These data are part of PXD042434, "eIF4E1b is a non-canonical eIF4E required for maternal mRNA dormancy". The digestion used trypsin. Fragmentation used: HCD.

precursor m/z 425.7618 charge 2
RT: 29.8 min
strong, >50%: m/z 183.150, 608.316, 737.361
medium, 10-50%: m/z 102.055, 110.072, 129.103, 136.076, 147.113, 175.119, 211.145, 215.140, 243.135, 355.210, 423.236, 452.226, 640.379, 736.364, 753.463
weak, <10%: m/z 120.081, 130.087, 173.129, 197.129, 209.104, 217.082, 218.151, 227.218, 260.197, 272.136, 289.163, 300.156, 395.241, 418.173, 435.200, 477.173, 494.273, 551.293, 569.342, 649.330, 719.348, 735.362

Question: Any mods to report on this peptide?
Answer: No, nothing to report.

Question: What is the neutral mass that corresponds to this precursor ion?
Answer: 849.509 Da, calculated as (m/z − 1.00728) × 2.

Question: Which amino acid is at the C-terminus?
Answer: K (lysine).

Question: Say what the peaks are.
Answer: {"y1 +K": 147.113, "y2 +A": 218.151, "y3 +H": 355.210, "y5 +TL": 569.342, "y6 +A": 640.379, "y7 +I": 753.463, "b2 +PI": 211.145, "y1-H2O": 129.103, "y1-NH3": 130.087, "a2": 183.150, "internal-ATLH": 423.236, "H immonium": 110.072}

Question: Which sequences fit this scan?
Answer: {"PIATLHAK": "99%"}

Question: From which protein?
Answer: Nucleoplasmin (npm2b, B2CQD3), residues 69 to 76.

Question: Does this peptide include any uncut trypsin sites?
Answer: It has none.

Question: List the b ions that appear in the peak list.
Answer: b2.